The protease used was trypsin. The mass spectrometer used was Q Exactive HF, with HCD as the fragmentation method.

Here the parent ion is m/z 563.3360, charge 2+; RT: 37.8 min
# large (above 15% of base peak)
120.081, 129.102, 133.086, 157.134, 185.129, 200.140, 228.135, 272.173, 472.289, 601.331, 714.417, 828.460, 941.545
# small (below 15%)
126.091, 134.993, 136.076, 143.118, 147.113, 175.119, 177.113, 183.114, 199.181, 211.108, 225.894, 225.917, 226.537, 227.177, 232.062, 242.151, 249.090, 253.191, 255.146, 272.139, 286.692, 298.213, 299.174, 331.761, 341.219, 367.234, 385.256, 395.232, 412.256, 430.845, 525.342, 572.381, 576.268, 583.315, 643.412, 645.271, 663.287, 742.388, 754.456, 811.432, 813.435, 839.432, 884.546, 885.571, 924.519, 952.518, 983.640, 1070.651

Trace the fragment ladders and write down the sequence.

The uncharged mass of the precursor at m/z 563.3360 (2+) is 1124.657 Da.

The y ladder begins at 19.018 (water plus a proton) and is read from the C-terminus:
y1 175.119: +156.101 = R
y2 272.173: +97.054 = P
y3 385.256: +113.083 = L/I
y4 472.289: +87.033 = S
y5 601.331: +129.042 = E
y6 714.417: +113.086 = L/I
y7 828.460: +114.043 = N
y8 941.545: +113.085 = L/I
How far from the last y ion to MH+? 184.12 = a gap consistent with A + L/I

b ions read from the N-terminal end; the starting point is a proton (1.007):
b2 185.129: +184.122 = a gap consistent with A + L/I
b3 298.213: +113.084 = L/I
b4 412.256: +114.043 = N
b5 525.342: +113.086 = L/I

Putting the steps together: [184.122]LNLESLPR. This is not a full sequence. Leu and Ile weigh the same, so both are written L.

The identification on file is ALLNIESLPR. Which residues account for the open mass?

184.122: AL, 184.121 by calculation
Calculated mass 1124.655 Da; observed 1124.657 Da.

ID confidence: firm, 99%
Fragment matches:
157.134,a2+
175.119,y1+
185.129,b2+
199.181,LL-CO internal
200.140,LN-CO internal
227.177,LL internal
228.135,LN internal
255.146,y2-NH3+
272.173,y2+
298.213,b3+
341.219,LLN internal
385.256,y3+
395.232,b4-NH3+
412.256,b4+
472.289,y4+
525.342,b5+
601.331,y5+
714.417,y6+
811.432,y7-NH3+
828.460,y7+
924.519,y8-NH3+
941.545,y8+